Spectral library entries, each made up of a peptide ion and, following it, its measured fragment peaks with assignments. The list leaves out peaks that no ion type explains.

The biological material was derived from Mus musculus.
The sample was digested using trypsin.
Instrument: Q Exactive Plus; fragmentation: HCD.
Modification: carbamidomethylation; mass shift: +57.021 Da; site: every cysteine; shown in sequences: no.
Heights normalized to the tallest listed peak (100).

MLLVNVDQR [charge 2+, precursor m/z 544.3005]
84.0448 13 Imm-Q-17
86.0969 100 Imm-L/I
87.0558 6 Imm-N
104.0530 27 Imm-M
175.1188 25 y1
185.1645 21 LV-28 internal
199.1804 9 LL-28 internal
213.1593 9 LV internal
217.1366 100 a2
227.1746 7 LL internal
245.1315 61 b2
303.1770 58 y2
358.2151 18 b3
418.2024 6 y3
517.2733 8 y4
614.2899 6 y5-17
631.3145 51 y5
730.3799 47 y6
843.4664 53 y7
Certainty: 0.99

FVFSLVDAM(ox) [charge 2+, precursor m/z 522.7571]
86.0968 76 Imm-L/I
102.0551 6 y1-64
104.0529 5 Imm-M
120.0807 100 Imm-F
166.0528 75 y1
173.0919 11 y2-64
173.1281 11 SL-28 internal
185.1641 7 LV-28 internal
201.1229 13 SL internal
207.1119 4 FS-28 internal
213.1593 5 LV internal
217.0979 3 FS-18 internal
219.1493 62 a2
235.1067 9 FS internal
237.0898 25 y2
247.1435 27 b2
282.1803 3 SLV-18 internal
286.1393 3 VDA internal
288.1175 5 y3-64
300.1904 3 SLV internal
328.1848 4 LVD internal
330.1805 19 FSL-18 internal
334.1053 6 y3-18
348.1906 8 FSL internal
352.1169 12 y3
394.2117 3 b3
415.2196 4 SLVD internal
447.2588 5 VFSL internal
451.1835 4 y4
463.2344 6 b4-18
Certainty: 0.99

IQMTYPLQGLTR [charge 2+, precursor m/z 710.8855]
101.0712 6 Imm-Q
104.0530 4 Imm-M
136.0755 24 Imm-Y
143.1178 5 GL-28 internal
171.1125 4 GL internal
175.1187 11 y1
214.1548 4 a2
215.0848 3 MT-18 internal
225.1230 17 b2-17
233.0943 5 MT internal
242.1495 59 b2
260.1062 4 QM internal
339.2025 4 PLQ internal
446.2727 8 y4
456.2262 6 b4-18
645.3378 6 y11-18^2
687.4121 4 y6
767.4360 5 y7-17
784.4664 100 y7
947.5301 30 y8
1048.5774 40 y9
1161.6023 4 y10-18
1179.6177 72 y10
1290.6442 5 y11-17
Certainty: 0.99